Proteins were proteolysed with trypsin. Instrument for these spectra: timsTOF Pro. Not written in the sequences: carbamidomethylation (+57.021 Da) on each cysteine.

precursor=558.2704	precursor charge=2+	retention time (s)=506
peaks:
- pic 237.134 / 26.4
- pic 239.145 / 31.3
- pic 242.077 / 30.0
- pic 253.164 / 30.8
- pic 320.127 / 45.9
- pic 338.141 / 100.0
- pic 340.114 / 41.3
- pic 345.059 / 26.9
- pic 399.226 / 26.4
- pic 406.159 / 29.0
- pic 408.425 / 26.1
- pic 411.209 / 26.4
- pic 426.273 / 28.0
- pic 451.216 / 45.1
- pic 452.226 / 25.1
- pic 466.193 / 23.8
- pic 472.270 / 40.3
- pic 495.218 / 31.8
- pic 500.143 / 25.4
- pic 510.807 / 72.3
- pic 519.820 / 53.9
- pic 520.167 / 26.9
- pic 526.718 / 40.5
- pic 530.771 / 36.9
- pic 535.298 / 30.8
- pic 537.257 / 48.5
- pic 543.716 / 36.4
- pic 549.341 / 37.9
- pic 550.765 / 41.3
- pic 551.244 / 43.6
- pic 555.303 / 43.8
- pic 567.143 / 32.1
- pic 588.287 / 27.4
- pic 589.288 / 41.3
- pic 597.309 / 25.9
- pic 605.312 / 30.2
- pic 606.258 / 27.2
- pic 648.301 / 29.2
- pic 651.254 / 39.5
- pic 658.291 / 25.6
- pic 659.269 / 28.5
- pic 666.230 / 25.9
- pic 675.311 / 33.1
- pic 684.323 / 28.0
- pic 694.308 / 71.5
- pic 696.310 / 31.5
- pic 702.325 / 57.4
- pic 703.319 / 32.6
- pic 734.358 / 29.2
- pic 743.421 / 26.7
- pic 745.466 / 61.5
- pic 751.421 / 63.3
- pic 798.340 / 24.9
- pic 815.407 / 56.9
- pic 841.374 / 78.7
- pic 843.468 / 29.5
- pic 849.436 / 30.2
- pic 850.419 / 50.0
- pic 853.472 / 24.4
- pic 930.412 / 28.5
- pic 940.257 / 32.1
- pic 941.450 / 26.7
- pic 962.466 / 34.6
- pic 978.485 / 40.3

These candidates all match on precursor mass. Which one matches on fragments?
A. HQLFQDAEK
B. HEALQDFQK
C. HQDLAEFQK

Candidate B: HEALQDFQK. For the b and y ions, the match counts are 2 for A, 6 for B and 4 for C.

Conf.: 99%
Peak identities:
m/z 537.257: y4
m/z 849.436: y7
m/z 978.485: y8
m/z 338.141: b3
m/z 694.308: b6
m/z 841.374: b7
m/z 320.127: b3-18